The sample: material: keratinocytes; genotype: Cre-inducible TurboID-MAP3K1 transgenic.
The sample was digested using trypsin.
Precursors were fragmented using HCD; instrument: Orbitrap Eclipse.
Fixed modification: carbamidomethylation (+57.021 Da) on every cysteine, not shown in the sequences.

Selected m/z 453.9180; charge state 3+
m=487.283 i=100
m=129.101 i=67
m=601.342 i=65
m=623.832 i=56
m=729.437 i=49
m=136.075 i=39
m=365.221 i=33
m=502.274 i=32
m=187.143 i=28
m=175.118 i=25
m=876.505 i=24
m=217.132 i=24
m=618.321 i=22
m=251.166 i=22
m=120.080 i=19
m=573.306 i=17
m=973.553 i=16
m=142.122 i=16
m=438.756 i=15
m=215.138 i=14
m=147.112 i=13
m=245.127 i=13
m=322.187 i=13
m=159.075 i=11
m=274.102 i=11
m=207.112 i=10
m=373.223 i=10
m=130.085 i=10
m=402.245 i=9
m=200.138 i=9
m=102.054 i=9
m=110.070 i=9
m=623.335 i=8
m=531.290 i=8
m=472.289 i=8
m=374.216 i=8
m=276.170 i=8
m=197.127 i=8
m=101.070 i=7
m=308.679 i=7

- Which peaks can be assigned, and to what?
  Imm-Q: 101.070
Imm-F: 120.080
internal-TG: 159.075
y1+: 175.118
a2+: 187.143
b2-H2O+: 197.127
b2+: 215.138
internal-PF-CO: 217.132
internal-PF: 245.127
internal-TGD: 274.102
internal-FK: 276.170
y6++: 365.221
internal-PFK: 373.223
y3+: 374.216
y7++: 438.756
internal-PFKV: 472.289
y8++: 487.283
y4+: 502.274
y10++: 573.306
y5+: 601.342
y11++: 623.832
y6+: 729.437
y7+: 876.505
y8+: 973.553

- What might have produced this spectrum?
  ITGDPFKVQQAR [0.99]